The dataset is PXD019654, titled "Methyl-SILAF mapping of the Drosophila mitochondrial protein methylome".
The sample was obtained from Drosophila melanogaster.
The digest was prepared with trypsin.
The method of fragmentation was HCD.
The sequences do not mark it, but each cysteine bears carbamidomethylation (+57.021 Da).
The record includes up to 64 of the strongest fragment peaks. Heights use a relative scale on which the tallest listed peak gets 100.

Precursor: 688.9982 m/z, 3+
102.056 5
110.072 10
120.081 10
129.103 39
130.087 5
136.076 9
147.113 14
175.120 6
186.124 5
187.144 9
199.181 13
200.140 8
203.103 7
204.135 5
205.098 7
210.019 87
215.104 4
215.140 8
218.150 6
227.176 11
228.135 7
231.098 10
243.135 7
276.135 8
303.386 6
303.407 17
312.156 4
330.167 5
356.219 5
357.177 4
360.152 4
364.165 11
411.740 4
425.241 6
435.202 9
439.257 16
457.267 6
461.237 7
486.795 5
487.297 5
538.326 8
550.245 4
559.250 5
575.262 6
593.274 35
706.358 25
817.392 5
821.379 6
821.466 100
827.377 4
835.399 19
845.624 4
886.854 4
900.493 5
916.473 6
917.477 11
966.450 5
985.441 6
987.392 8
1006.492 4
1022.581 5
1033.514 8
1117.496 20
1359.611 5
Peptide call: TEVQHYSGTNIELGTACGK (high)
Modified residues: only the fixed ones | Monoisotopic mass: 2063.9582 Da | Precursor error: +7.0 ppm | Backbone bonds with an ion: 10 of 18 | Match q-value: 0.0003 | Residues whose order the peaks leave open: T1-E2, Q4-N10, G14-T15
Explained peaks:
102.056 5 immonium E
110.072 10 immonium H
120.081 10 ?
129.103 39 y1-H2O
130.087 5 y1-NH3
136.076 9 immonium Y
147.113 14 y1
175.120 6 ?
186.124 5 y2-H2O
187.144 9 ?
199.181 13 ?
200.140 8 ?
203.103 7 a2
204.135 5 y2
205.098 7 ?
210.019 87 ?
215.104 4 ?
215.140 8 ?
218.150 6 ?
227.176 11 ?
228.135 7 ?
231.098 10 b2
243.135 7 ?
276.135 8 ?
303.386 6 ?
303.407 17 ?
312.156 4 b3-H2O
330.167 5 b3
356.219 5 internal IEL
357.177 4 internal EVQ
360.152 4 internal SGTN
364.165 11 y3
411.740 4 ?
425.241 6 ?
435.202 9 y4
439.257 16 ?
457.267 6 ?
461.237 7 ?
486.795 5 ?
487.297 5 ?
538.326 8 ?
550.245 4 b10-H2O^2
559.250 5 b10^2
575.262 6 y6-H2O
593.274 35 y6
706.358 25 y7
817.392 5 y8-H2O
821.379 6 ?
821.466 100 ?
827.377 4 b7-H2O
835.399 19 y8
845.624 4 ?
886.854 4 ?
900.493 5 ?
916.473 6 ?
917.477 11 ?
966.450 5 ?
985.441 6 b9-H2O
987.392 8 ?
1006.492 4 ?
1022.581 5 ?
1033.514 8 ?
1117.496 20 b10
1359.611 5 b12